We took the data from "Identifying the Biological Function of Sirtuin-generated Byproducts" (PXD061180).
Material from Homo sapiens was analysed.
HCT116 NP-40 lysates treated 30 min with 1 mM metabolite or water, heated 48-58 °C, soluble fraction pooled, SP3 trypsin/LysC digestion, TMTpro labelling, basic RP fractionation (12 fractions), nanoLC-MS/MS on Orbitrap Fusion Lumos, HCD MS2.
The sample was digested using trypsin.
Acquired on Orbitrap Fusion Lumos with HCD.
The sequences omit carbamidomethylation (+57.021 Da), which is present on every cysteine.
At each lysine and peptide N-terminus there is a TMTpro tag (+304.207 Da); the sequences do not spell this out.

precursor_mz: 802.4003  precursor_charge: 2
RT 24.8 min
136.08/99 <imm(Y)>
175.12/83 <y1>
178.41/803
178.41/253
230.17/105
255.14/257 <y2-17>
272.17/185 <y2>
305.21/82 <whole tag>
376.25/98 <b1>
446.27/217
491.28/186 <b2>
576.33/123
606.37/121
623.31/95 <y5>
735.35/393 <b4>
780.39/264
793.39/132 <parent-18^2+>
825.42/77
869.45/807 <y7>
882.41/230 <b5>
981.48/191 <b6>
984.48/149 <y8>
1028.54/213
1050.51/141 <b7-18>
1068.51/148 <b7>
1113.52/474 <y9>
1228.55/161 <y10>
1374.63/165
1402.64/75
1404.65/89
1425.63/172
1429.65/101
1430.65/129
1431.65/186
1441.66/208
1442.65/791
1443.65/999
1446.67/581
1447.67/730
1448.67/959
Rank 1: ADEDFVSYTPR
How sure: 99%
Could also be: n/a
Modified residues: only the fixed ones | Formula: C65[13C]7H107N15[15N]2O24 | Calculated monoisotopic mass: 1602.7850 Da | Mass error: +0.6 ppm | Intensity explained: 35% | Backbone bonds with an ion: 9 of 10 | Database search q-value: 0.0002 | Protein match: Paladin (PALD1, Q9ULE6) | Residues: 173-183 | Protein's organism: Homo sapiens